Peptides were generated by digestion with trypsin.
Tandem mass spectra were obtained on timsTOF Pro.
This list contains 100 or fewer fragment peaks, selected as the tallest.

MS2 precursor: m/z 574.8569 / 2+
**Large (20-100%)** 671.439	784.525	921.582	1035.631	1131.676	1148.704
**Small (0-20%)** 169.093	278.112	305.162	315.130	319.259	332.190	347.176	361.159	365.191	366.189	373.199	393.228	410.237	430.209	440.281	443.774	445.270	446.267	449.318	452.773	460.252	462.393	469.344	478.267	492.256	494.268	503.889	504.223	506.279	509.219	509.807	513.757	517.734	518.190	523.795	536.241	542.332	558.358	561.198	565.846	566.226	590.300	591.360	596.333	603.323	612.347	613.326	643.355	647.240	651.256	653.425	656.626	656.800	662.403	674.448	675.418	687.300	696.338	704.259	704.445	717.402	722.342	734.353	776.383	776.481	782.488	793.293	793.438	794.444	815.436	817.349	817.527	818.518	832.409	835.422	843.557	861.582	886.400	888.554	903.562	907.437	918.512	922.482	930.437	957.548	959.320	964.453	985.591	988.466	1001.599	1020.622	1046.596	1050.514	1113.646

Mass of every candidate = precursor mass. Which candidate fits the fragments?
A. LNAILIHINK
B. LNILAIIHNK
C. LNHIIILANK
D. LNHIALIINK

It's C: LNHIIILANK.

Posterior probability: 0.99
Peaks accounted for: 1148.704 prec; 921.582 y(8); 784.525 y(7); 671.439 y(6); 1035.631 y(9); 591.360 b(5); 365.191 b(3); 888.554 b(8); 478.267 b(4); 558.358 y(5); 704.445 b(6); 445.270 y(4); 347.176 b(3)-H2O; 565.846 prec-H2O(2+); 452.773 y(8)-NH3(2+); 332.190 y(3); 509.807 y(9)-NH3(2+); 817.527 b(7); 985.591 b(9)-NH3